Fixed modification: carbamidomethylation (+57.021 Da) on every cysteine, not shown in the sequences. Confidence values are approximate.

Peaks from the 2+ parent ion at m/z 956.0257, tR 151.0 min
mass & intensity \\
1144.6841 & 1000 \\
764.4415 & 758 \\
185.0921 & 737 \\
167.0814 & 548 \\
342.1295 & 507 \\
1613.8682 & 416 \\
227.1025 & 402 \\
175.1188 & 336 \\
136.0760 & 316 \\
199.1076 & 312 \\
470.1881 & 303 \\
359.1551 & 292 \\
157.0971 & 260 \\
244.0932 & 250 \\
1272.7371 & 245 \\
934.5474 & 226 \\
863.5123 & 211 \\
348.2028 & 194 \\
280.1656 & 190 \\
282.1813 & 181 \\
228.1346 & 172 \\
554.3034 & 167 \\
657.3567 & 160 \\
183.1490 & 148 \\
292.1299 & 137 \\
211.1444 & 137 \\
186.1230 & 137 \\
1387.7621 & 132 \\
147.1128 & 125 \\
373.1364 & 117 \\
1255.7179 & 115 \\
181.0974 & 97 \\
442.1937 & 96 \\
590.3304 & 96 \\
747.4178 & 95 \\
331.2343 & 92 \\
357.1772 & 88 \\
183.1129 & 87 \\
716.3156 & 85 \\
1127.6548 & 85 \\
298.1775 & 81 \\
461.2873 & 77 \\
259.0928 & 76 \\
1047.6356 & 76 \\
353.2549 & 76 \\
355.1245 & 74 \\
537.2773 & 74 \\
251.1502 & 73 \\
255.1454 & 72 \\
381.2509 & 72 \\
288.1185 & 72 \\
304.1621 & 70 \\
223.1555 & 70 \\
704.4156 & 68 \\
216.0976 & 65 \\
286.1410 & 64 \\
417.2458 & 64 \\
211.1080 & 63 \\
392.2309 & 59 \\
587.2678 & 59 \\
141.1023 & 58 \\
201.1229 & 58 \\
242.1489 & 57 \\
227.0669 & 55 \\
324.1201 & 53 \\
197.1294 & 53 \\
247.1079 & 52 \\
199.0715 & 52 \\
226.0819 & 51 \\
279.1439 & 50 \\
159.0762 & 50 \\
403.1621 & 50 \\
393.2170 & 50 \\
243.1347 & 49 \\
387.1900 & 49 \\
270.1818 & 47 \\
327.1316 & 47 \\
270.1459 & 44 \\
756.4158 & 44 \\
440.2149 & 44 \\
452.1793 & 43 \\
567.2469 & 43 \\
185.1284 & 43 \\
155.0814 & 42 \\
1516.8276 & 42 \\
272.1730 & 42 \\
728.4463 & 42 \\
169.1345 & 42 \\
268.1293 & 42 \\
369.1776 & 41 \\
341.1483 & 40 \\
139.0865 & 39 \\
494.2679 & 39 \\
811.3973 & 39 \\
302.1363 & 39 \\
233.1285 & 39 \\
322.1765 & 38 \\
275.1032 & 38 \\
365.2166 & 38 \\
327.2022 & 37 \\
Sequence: PSIPEDQPLAVPIHIER (near certain)
Chemical formula: C86H139N23O26 | Error: +5.6 ppm | Explained intensity: 71% | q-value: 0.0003 | Observed mass: 1910.037 Da | Termini: one end was not made by the enzyme
Peak assignments: 1144.68 = y10+ | 764.44 = y6+ | 185.09 = b2+ | 167.08 = b2-H2O+ | 342.13 = PED internal | 1613.87 = y14+ | 227.10 = PE internal | 175.12 = y1+ | 199.11 = PE-CO internal | 470.19 = PEDQ internal | 157.10 = a2+ | 244.09 = DQ internal | 1272.74 = y11+ | 934.55 = y8+ | 863.51 = y7+ | 348.20 = PIH internal | 280.17 = b3-H2O+ | 282.18 = PLA internal | 554.30 = y4+ | 183.15 = IP-CO internal | 211.14 = IP internal | 1387.76 = y12+ | 373.14 = EDQ internal | 1255.72 = y11-NH3+ | 590.33 = PIHIE internal | 747.42 = y6-NH3+ | 183.11 = SI-H2O internal | 1127.65 = y10-NH3+ | 298.18 = b3+ | 461.29 = PIHI internal | 1047.64 = y9+ | 355.12 = EDQ-H2O internal | 537.28 = y4-NH3+ | 251.15 = IH internal | 381.25 = PLAV internal | 304.16 = y2+ | 223.16 = IH-CO internal | 216.10 = DQ-CO internal | 417.25 = y3+ | 201.12 = SI internal | 324.12 = PED-H2O internal | 197.13 = VP internal | 243.13 = IE internal | 270.18 = a3+ | 185.13 = LA internal | 1516.83 = y13+ | 169.13 = VP-CO internal | 341.15 = DQP internal

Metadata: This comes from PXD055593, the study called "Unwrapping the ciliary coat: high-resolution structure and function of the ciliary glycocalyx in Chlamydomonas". Source organism: Chlamydomonas reinhardtii. Sample conditions: strain: M32; genotype: wild type; material: isolated cilia. Peptides were generated by digestion with trypsin. Instrument: Q Exactive HF; fragmentation: HCD.